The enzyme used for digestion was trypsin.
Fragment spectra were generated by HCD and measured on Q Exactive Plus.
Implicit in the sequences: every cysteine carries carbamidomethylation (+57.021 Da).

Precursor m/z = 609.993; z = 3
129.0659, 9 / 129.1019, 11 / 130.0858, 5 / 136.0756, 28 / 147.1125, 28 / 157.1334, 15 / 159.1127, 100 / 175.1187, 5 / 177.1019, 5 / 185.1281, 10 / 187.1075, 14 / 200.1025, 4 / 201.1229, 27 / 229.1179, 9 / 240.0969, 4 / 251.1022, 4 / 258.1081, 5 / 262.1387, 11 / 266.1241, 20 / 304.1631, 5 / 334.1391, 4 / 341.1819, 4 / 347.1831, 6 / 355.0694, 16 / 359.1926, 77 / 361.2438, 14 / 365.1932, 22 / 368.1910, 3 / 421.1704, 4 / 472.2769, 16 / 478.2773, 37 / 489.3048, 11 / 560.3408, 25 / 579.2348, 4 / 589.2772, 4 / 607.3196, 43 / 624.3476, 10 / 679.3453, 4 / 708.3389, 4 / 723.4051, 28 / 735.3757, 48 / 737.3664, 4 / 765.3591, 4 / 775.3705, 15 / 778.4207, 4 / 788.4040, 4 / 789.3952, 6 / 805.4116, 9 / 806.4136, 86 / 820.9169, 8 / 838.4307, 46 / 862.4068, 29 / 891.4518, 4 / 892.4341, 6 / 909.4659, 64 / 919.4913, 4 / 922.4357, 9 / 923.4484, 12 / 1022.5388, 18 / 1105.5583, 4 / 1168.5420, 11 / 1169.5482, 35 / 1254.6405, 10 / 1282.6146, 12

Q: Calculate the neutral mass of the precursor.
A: The calculation (m/z − 1.00728) × 3 returns 1826.957 Da.

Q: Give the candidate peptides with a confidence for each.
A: HQVLEQALADYAQTIK
Confidence in the match: very strong, 99%
Next best: -

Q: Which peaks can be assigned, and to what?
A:
m/z 129.1019: y1-H2O
m/z 130.0858: y1-NH3
m/z 136.0756: imm. Y
m/z 147.1125: y1
m/z 157.1334: int. AL-CO
m/z 185.1281: int. AL
m/z 200.1025: int. QA
m/z 240.0969: int. EQ-H2O
m/z 258.1081: int. EQ
m/z 266.1241: b2
m/z 304.1631: b5²⁺
m/z 347.1831: b3-H2O
m/z 359.1926: b6-H2O²⁺
m/z 361.2438: y3
m/z 365.1932: b3
m/z 368.1910: b6²⁺
m/z 421.1704: int. ADYA
m/z 472.2769: y4-NH3
m/z 478.2773: b4
m/z 489.3048: y4
m/z 560.3408: y5
m/z 607.3196: b5
m/z 723.4051: y6
m/z 735.3757: b6
m/z 778.4207: a7
m/z 788.4040: b7-H2O
m/z 789.3952: b7-NH3
m/z 806.4136: b7
m/z 838.4307: y7
m/z 891.4518: y8-H2O
m/z 892.4341: y8-NH3
m/z 909.4659: y8
m/z 919.4913: b8
m/z 1022.5388: y9
m/z 1105.5583: b10

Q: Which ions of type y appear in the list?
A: y1, y3, y4, y5, y6, y7, y8 and y9.

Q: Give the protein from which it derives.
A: Spectrin beta chain (Sptbn2, Q68FG2), residues 1630 to 1645.